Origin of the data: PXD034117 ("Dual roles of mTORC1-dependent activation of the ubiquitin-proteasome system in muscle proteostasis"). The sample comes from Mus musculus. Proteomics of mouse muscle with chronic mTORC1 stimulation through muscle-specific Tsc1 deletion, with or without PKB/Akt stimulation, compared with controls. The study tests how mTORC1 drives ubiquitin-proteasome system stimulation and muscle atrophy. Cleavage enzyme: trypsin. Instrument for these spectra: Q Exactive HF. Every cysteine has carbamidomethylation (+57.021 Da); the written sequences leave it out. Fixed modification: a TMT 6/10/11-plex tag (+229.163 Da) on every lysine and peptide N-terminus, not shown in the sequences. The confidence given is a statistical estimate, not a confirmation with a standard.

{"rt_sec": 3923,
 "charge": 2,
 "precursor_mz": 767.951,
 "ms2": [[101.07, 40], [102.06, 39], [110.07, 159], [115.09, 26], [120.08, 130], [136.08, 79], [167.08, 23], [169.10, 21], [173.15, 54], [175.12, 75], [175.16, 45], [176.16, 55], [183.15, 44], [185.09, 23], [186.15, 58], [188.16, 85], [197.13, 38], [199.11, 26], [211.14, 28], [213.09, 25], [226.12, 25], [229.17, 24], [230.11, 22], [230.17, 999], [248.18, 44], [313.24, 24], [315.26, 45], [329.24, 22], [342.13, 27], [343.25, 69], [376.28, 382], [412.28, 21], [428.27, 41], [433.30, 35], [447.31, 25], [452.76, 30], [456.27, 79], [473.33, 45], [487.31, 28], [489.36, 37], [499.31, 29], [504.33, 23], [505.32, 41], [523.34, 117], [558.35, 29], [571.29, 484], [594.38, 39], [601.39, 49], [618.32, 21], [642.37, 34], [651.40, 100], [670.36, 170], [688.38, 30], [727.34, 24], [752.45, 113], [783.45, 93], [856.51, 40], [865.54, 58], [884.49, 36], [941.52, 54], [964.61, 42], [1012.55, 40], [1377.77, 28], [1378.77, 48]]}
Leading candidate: PEDVITGAFK
Match confidence: 99%
Molecular formula: C65[13C]8H117N13[15N]2O20
Cleavages seen: 8 of 9
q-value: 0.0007
Observed mass: 1533.887 Da
Cleavage: one end was not made by the enzyme
Residues whose order the peaks leave open: P1-E2
What each peak is: 230.17 is intact tag, 571.29 is b3, 376.28 is y1, 670.36 is b4, 120.08 is immonium F, 523.34 is y2, 752.45 is y5, 651.40 is y4, 783.45 is b5, 456.27 is b2, 865.54 is y6, 941.52 is b7, 964.61 is y7, 428.27 is a2, 1012.55 is b8, 102.06 is immonium E, 594.38 is y3, 884.49 is b6, 642.37 is a4, 230.11 is internal-TGA